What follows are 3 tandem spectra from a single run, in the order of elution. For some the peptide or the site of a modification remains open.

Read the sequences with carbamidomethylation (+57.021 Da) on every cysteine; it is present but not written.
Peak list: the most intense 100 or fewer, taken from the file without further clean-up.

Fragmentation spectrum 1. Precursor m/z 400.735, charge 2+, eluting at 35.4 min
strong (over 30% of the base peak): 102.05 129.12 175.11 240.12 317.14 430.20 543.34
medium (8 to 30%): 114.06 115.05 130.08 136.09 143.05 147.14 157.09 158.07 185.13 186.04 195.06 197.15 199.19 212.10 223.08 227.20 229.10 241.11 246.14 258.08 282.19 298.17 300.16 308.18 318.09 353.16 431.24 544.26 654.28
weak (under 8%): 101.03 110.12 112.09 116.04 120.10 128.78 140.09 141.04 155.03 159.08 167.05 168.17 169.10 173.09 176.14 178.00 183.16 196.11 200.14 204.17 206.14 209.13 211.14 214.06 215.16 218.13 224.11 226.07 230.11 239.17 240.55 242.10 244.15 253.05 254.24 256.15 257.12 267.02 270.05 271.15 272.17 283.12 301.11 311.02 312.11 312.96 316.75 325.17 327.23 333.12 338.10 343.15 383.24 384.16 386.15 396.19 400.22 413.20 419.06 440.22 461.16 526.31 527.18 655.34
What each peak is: y1 +R (175.11); y2 +A (246.14); y3 +A (317.14); y4 +L (430.20); y5 +L (543.34); b2 +EQ (258.08); y1-H2O (157.09); y1-NH3 (158.07); y2-NH3 (229.10); y3-NH3 (300.16); y4-NH3 (413.20); y5-NH3 (526.31); b2-H2O (240.12); b3-H2O (353.16); a1 (102.05); a3 (343.15); y4 iso1 (431.24); y5 iso1 (544.26)
Candidates: {"EQLLAAR": 0.65, "EQLIAAR": 0.30}
Neutral mass: 799.455 Da

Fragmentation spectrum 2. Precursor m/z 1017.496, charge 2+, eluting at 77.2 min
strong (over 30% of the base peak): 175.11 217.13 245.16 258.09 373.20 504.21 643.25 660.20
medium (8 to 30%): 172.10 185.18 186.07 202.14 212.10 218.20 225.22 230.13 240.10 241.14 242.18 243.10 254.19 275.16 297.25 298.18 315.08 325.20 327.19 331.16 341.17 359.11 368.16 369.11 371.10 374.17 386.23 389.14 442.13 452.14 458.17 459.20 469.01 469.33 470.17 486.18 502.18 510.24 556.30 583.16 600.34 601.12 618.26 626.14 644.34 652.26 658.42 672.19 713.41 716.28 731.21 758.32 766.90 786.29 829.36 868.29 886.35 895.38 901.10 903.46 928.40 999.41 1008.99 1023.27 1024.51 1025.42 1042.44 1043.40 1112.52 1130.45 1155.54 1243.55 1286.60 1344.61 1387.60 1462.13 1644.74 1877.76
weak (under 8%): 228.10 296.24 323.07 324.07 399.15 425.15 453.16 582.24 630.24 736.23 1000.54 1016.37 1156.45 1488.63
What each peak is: y1 +R (175.11); y2 +R (331.16); y6 (660.20); y12 2+ (652.26); y14 2+ +QT (766.90); y16 2+ +QE (895.38); b2 +MI (245.16); b3 +Q (373.20); b4 +E (502.18); b5 +Q (630.24); b6 +T (731.21); b13 (1488.63); y8-NH3 (829.36); y9-NH3 (928.40); y10-NH3 (1042.44); y11-NH3 (1155.54); y12-NH3 (1286.60); y13-NH3 (1387.60); y15-NH3 (1644.74); b2-NH3 (228.10); b6-H2O (713.41); a2 (217.13); y6-NH3 or y12-H2O 2+ (643.25); b3 iso1 (374.17); y10-NH3 iso1 (1043.40); y11-NH3 iso1 (1156.45)
Candidates: {"MIQEQTMLNVADNSGARR": 0.99}
Calculated monoisotopic mass: 2032.9782 Da | Backbone bonds with an ion: 9 of 17 | Protein match: Large ribosomal subunit protein uL14 (rplN, P0ADY5) | Neutral mass: 2032.977 Da

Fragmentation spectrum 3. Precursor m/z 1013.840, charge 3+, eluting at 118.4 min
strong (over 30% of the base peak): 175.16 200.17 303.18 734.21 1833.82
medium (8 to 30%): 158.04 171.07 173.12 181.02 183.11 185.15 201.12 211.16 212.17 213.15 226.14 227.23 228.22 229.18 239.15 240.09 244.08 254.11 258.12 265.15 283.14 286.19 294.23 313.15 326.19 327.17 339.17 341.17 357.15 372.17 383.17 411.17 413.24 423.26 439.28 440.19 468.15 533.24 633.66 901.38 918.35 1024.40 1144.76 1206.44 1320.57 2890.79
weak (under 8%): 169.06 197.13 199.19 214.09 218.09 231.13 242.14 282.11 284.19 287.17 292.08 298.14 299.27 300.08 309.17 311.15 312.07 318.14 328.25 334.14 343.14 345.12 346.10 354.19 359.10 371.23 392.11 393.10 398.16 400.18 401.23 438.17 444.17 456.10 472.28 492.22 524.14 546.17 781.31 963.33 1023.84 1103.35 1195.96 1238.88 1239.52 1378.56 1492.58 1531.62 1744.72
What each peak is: y1 +R (175.16); y3 +GA (303.18); y8 (734.21); y10 +ND (963.33); y12 2+ +FR (633.66); y17 (1833.82); y19 2+ +PD (1023.84); y24 2+ (1320.57); b2 +AK (200.17); b5 2+ +TVY (282.11); b11 (1206.44); y1-NH3 (158.04); y3-NH3 (286.19); y13-NH3 (1378.56); b2-NH3 (183.11); b3-H2O (283.14); b4-NH3 (383.17); b20-H2O 2+ (1144.76); a4 (372.17); y2-NH3 or y5-H2O 2+ (229.18)
Candidates: {"AKTVYSTENPDLLVLEFRNDTSAGDGAR": 0.99}
Calculated monoisotopic mass: 3038.4945 Da | Backbone bonds with an ion: 10 of 27 | Protein match: Phosphoribosylaminoimidazole-succinocarboxamide synthase (purC, P0A7D9) | Neutral mass: 3038.498 Da

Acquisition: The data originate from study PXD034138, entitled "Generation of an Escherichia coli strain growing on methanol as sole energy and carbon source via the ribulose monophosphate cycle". The origin of the sample is Escherichia coli. The study compares the proteome of an ancestral methanol-dependent Escherichia coli strain (BW25113 ΔfrmA ΔtpiA expressing mdh, hps and phi) grown on methanol plus pyruvate with that of an evolved synthetic methylotroph grown on methanol alone. Five biological replicate cultures per strain were harvested at mid-exponential phase and analysed by label-free proteomics. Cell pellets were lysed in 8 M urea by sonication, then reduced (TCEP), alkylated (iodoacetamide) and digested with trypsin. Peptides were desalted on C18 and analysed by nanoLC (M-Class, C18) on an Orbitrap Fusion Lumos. Recorded for this sample: material: cells. Proteins were subjected to digestion with trypsin. The data come from Orbitrap Fusion Lumos. Fragment tolerance: 0.5 m/z.